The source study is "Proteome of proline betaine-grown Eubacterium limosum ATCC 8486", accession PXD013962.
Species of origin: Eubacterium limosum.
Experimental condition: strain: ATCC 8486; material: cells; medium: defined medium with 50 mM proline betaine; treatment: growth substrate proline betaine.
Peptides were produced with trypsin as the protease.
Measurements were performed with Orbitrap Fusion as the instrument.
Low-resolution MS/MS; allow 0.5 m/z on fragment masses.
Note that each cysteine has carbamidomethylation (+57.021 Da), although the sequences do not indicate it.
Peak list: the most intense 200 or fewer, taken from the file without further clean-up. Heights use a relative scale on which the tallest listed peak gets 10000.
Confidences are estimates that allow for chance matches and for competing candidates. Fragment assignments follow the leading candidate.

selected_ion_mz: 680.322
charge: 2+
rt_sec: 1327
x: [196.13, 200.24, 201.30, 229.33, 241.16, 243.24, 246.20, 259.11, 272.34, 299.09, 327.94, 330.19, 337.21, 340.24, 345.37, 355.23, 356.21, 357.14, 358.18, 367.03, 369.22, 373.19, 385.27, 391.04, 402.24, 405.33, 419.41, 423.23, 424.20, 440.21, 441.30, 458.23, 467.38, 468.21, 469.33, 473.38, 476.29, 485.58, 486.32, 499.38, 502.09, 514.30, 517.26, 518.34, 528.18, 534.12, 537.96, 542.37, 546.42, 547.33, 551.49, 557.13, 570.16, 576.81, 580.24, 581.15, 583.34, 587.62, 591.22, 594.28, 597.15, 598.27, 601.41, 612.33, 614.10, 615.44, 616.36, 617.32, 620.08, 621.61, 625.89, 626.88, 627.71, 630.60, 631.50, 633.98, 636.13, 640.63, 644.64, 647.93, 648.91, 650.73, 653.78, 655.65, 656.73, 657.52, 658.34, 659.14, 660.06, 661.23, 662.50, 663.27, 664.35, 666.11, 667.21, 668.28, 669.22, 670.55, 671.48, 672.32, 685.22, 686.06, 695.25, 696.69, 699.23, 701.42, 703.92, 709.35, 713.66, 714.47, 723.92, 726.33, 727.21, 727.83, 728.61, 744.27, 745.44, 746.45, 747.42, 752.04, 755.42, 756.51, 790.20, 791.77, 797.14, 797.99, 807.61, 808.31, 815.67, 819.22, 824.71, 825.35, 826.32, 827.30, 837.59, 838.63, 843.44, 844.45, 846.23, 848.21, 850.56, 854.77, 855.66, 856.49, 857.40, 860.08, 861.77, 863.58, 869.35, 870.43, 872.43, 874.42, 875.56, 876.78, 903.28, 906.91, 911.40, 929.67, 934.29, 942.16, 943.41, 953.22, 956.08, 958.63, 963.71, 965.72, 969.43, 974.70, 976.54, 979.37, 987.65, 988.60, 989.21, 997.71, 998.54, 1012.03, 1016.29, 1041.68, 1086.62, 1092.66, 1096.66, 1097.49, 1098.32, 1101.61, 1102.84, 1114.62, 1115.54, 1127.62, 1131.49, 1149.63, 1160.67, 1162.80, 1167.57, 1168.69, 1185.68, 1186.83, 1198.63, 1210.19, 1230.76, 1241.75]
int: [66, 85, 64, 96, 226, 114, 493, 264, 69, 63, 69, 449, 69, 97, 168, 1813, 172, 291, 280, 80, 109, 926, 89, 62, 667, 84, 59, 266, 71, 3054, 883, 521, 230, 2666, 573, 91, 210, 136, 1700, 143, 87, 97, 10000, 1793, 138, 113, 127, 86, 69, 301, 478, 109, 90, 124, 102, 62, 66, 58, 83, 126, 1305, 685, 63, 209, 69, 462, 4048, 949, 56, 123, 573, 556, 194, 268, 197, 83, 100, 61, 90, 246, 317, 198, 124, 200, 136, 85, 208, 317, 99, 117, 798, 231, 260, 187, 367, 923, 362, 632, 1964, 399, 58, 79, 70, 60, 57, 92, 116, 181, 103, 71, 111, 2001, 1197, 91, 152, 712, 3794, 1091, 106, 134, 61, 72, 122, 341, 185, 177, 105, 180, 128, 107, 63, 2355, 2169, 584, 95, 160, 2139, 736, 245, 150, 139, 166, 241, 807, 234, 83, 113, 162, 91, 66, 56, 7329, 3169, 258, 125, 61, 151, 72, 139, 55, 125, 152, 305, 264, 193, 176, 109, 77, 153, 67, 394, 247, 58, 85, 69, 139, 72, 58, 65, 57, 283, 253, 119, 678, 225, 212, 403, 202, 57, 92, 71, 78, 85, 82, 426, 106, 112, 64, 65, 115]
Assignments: [(246.20, "y2"), (402.24, "y4"), (517.26, "y5"), (616.36, "y6"), (745.44, "y7"), (874.42, "y8"), (987.65, "y9"), (1101.61, "y10"), (259.11, "b2"), (373.19, "b3"), (486.32, "b4"), (615.44, "b5"), (744.27, "b6"), (843.44, "b7"), (1114.62, "b10"), (1185.68, "b11"), (856.49, "y8-18"), (241.16, "b2-18"), (355.23, "b3-18"), (468.21, "b4-18"), (597.15, "b5-18"), (726.33, "b6-18"), (825.35, "b7-18"), (458.23, "a4"), (671.48, "parent-18^2+"), (356.21, "b3-18 M+1"), (518.34, "y5 M+1"), (617.32, "y6 M+1"), (727.21, "b6-18 M+1"), (746.45, "y7 M+1"), (844.45, "b7 M+1"), (875.56, "y8 M+1"), (988.60, "y9 M+1"), (1186.83, "b11 M+1")]
Potential peptides:
1. EENIEEVN[Deamidated]GVAR (99%)
Formula: C55H90N16O24
Share of listed intensity explained: 63%
Bond coverage: 9 of 11
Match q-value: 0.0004
Order not fixed by the main ion series: G9-V10